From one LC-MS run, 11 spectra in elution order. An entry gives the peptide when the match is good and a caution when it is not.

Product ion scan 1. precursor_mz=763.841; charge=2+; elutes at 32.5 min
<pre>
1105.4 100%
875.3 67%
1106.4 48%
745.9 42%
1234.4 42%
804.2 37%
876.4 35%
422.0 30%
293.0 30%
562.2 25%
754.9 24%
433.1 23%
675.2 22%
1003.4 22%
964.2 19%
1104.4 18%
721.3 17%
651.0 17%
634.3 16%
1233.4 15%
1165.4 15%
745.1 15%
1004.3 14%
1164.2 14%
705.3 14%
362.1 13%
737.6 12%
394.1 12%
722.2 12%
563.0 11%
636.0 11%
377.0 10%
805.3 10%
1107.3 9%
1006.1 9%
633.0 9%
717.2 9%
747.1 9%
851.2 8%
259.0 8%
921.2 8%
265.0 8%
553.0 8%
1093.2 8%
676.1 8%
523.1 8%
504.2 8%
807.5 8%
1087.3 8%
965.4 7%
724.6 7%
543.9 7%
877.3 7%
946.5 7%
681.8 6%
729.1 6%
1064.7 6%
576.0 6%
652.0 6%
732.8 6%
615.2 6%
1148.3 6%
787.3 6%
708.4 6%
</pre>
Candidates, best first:
1) YEETQAELEASQK via the M+1 peak [good]
Ion assignments:
mz,ion
875.3,y8
1234.4,b11-NH3
804.2,y7
876.4,y8 13C
422.0,b3
293.0,b2
562.2,y5
433.1,y4
675.2,y6
1003.4,y9
964.2,b8
1104.4,y10
651.0,b5
1233.4,y11
1004.3,y9 13C
1164.2,b10
362.1,y3
394.1,a3
563.0,y5 13C
805.3,y7 13C
633.0,b5-H2O
851.2,b7
265.0,a2
1093.2,b9
676.1,y6 13C
523.1,b4
1087.3,y10-NH3
965.4,b8 13C
681.8,y12 2+
652.0,b5 13C
787.3,y7-NH3

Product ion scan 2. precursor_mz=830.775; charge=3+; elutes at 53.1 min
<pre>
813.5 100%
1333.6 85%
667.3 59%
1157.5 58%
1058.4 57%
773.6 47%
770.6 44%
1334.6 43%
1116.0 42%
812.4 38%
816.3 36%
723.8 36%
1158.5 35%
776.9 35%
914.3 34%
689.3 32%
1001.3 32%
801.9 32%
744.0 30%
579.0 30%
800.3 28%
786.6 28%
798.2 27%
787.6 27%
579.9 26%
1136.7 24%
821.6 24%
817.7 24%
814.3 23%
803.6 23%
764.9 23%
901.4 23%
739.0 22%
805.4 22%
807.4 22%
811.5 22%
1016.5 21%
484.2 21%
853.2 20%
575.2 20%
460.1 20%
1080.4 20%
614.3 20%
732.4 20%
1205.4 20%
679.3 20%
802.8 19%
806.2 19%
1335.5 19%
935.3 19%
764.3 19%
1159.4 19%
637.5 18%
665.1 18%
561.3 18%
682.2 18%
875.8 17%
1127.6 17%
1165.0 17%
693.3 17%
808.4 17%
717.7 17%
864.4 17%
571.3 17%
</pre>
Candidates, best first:
1) RYAGLKPEELPTCESLKDTIAR [fair]
Ion assignments:
mz,ion
1333.6,y12
667.3,y12 2+
1157.5,b10
1334.6,y12 13C
816.3,y7
723.8,y13 2+
689.3,b6
901.4,y16 2+
1016.5,a9 or b18 2+
575.2,y5
460.1,y4
561.3,b5

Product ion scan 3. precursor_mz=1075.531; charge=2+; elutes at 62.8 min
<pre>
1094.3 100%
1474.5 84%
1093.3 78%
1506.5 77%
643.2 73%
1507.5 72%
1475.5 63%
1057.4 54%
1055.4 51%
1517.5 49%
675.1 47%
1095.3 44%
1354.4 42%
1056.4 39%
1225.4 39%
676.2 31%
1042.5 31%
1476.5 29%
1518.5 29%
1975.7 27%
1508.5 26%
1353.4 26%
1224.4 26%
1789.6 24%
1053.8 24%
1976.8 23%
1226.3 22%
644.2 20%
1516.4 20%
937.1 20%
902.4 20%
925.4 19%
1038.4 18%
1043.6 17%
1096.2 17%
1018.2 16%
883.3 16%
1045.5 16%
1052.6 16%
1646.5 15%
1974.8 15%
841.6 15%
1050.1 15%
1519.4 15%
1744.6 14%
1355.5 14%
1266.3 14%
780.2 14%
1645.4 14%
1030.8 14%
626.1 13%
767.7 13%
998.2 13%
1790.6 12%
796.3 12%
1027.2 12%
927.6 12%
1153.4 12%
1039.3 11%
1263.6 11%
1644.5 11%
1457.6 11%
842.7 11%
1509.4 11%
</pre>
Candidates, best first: no reliable match

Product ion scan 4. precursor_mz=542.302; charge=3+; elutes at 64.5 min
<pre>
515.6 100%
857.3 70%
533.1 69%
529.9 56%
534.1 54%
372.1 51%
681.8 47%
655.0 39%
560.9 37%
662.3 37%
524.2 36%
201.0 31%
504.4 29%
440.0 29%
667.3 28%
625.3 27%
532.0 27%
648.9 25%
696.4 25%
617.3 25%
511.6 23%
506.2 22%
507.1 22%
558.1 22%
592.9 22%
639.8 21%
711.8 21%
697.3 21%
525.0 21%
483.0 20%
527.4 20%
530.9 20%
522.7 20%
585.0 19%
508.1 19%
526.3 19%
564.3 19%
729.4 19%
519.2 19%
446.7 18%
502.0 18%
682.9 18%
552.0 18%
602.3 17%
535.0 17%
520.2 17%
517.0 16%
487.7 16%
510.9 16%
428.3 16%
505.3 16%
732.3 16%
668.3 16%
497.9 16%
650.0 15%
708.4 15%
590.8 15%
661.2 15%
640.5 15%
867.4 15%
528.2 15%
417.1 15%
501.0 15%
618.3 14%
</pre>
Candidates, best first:
1) HLEPALAFQLELSR via the M+1 peak [good]
Ion assignments:
mz,ion
681.8,b12 2+
560.9,b10 2+
504.4,y4 or b9 2+
625.3,b11 2+
617.3,y5
446.7,y7 2+
732.3,b7

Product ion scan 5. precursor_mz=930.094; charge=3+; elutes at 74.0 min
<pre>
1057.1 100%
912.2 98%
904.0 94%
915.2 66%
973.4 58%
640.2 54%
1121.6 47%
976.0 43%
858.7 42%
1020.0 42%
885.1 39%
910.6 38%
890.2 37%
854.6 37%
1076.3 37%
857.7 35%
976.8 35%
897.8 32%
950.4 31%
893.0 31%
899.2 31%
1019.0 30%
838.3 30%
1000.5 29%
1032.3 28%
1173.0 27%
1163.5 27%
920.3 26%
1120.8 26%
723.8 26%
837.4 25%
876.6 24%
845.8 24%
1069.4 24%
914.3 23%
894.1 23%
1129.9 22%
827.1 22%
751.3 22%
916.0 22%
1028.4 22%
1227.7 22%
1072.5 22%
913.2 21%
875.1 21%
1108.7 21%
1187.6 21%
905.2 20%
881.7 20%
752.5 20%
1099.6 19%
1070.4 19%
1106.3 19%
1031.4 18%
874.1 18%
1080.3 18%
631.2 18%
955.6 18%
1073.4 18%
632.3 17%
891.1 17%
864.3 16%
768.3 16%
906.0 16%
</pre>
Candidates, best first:
1) DSMTLCWSRPETDGGSDISGYIIER [tentative]
Ion assignments:
mz,ion
1020.0,b19 2+
950.4,y8
837.4,y7 or b7
1069.4,y19 2+
1129.9,b21 2+
1080.3,b9

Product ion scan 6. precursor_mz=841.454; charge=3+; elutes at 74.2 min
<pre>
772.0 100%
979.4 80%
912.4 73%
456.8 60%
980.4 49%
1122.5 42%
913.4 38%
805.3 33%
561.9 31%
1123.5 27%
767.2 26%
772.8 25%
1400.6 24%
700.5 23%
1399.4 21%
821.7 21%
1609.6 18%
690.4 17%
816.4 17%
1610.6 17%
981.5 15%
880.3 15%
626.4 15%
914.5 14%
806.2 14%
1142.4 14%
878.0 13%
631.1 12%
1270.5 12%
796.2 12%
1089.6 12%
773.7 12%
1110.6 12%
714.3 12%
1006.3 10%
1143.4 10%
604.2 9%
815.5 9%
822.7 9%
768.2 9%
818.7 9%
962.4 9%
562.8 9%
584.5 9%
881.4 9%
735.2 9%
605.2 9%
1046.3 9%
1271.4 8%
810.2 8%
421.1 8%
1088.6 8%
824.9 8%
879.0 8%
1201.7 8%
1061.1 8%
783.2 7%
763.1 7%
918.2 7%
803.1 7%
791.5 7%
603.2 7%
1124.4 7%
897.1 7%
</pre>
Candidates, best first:
1) LAQQYYLVYQEPIPTAQLVQR via the M+1 peak [good]
Ion assignments:
mz,ion
772.0,y13 2+
979.4,b8
912.4,y8
456.8,y8 2+
980.4,b8 13C
1122.5,y10
913.4,y8 13C
805.3,b13 2+
561.9,y10 2+
1123.5,y10 13C
767.2,b6
700.5,b11 2+
1399.4,b11
821.7,y14 2+
1609.6,b13
690.4,y12 2+
1610.6,b13 13C
880.3,b7
626.4,y11 2+
1142.4,b9
878.0,y15 2+
1270.5,b10
714.3,y6
1143.4,b9 13C
604.2,b5
815.5,y7
768.2,b6 13C
962.4,b8-NH3
881.4,b7 13C
1271.4,b10 13C

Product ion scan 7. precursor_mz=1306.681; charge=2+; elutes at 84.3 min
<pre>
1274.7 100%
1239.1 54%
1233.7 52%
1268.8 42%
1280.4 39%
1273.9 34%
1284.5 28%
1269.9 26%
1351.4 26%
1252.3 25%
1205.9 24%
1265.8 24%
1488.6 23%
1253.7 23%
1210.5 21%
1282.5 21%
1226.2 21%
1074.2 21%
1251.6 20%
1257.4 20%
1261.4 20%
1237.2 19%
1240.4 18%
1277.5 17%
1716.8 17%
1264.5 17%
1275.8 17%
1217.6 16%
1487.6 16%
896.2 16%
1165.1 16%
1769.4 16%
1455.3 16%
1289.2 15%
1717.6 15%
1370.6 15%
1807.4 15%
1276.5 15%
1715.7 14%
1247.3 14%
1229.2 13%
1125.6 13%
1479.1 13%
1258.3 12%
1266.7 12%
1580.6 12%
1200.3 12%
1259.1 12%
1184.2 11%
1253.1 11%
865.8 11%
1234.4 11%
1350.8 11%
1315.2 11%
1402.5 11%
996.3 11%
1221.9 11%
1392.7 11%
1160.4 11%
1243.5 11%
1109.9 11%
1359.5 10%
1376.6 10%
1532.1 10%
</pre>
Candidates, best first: unassigned

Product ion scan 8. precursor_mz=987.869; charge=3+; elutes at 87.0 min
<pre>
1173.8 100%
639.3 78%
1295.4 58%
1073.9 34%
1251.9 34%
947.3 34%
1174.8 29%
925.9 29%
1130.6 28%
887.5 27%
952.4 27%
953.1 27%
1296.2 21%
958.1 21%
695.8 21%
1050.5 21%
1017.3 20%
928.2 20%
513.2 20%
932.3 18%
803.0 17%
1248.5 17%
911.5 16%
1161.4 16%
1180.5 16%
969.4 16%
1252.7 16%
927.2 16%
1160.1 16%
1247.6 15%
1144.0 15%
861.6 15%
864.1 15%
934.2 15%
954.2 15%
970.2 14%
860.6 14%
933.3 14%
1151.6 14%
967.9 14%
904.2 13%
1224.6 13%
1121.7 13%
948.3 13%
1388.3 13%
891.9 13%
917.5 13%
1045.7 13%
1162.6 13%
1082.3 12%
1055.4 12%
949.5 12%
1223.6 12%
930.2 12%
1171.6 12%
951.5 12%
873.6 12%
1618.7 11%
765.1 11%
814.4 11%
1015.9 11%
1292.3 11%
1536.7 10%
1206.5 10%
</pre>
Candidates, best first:
1) EGN[Deamidated]ASGVSLLEALDTILPPTRPTDKPLR [tentative]
2) EGNASGVSLLEALDTILPPTRPTDKPLR via the M+1 peak [speculative]
Ion assignments (best match):
mz,ion
1173.8,y21 2+
639.3,y11 2+
1295.4,y24 2+
1073.9,y19 2+
1251.9,y23 2+
1130.6,y20 2+
952.4,y17 2+
1017.3,y18 2+
513.2,y4
803.0,y14 2+
911.5,b10-H2O
1180.5,y10
864.1,y24 3+
860.6,y15 2+
1224.6,b13-H2O
1388.3,y26 2+
917.5,y16 2+
1223.6,y22 2+

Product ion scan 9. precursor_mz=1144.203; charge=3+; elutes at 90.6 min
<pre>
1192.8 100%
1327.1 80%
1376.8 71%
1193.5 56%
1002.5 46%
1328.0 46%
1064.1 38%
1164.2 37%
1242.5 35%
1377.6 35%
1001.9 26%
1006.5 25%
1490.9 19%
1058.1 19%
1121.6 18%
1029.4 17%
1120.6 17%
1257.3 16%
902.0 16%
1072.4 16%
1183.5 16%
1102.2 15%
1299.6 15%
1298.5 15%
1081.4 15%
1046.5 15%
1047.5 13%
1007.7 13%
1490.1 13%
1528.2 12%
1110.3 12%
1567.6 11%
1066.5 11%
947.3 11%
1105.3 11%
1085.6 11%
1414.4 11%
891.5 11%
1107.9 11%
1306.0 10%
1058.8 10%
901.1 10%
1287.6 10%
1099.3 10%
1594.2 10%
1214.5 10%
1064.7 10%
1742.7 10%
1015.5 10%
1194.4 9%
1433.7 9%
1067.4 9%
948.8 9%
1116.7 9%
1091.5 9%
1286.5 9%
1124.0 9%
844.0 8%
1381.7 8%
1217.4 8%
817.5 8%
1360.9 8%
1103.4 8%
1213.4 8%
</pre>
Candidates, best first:
1) SSYLNIVGLVGSIDN[Deamidated]DFC[Carbamidomethyl]GTDMTIGTDSALHR via the M+1 peak [good]
Ion assignments:
mz,ion
1192.8,y22 2+
1327.1,y25 2+
1376.8,y26 2+
1064.1,y19 2+
1164.2,y21 2+
1242.5,y23 2+
1006.5,y18 2+
1120.6,y20 2+
1183.5,y11-H2O or y22-H2O 2+
1299.6,y12-NH3
1298.5,y24 2+ or y12-H2O
1046.5,b10
1490.1,y28 2+
947.3,b9
1085.6,b11-H2O
891.5,y16 2+
1287.6,b24 2+
1433.7,y27 2+
948.8,y17 2+
817.5,b8-NH3
1103.4,b11

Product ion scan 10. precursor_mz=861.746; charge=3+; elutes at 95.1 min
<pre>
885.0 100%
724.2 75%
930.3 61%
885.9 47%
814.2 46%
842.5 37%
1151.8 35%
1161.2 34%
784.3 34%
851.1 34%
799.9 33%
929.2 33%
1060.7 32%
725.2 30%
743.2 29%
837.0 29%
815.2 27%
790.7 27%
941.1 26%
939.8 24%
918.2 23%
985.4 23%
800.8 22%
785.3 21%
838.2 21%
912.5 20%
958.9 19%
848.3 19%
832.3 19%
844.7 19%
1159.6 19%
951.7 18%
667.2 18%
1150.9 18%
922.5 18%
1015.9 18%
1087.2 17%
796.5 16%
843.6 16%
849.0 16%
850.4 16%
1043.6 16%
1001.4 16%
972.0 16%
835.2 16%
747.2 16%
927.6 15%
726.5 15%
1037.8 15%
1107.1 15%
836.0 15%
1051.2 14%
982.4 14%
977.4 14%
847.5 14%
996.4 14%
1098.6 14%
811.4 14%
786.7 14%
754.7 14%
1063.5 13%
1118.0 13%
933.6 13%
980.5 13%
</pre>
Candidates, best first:
1) LFEYGGFPPEANYLFLGDYVDR via the M+1 peak [speculative]
Ion assignments:
mz,ion
885.0,y15 2+
724.2,y6
930.3,b16 2+
814.2,b7
1161.2,y20 2+
799.9,b14 2+
725.2,y6 13C
743.2,b13 2+
815.2,b7 13C
667.2,y5 or b6
1015.9,b18 2+ or y18 2+

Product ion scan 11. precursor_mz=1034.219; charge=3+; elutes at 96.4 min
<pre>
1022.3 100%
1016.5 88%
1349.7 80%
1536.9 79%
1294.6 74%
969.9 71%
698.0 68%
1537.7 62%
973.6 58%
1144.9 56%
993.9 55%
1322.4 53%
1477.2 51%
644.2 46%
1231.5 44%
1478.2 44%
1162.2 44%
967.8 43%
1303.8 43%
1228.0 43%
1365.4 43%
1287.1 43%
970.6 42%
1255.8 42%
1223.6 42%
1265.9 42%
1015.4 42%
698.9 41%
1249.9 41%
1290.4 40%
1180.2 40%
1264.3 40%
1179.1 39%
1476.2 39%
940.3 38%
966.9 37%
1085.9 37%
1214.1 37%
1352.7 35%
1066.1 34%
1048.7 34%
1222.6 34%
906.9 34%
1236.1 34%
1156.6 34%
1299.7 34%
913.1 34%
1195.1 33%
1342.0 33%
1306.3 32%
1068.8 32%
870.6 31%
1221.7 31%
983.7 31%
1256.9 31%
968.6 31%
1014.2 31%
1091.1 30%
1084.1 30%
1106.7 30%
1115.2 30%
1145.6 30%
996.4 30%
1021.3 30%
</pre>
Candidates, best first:
1) VLC[Carbamidomethyl]ELADLQDKEVGDGTTSVVIIAAELLK via the M+1 peak [tentative]
Ion assignments:
mz,ion
1016.5,b19 2+
969.9,y9
1477.2,b28 2+
644.2,y6
1264.3,b24 2+
1066.1,b20 2+
1299.7,y25 2+ or b25 2+
1068.8,y10
870.6,y8
1115.2,b21 2+

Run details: Cleaved with trypsin. The experiment used CID for fragmentation. Fragment masses are of low resolution, good to about 0.5 m/z.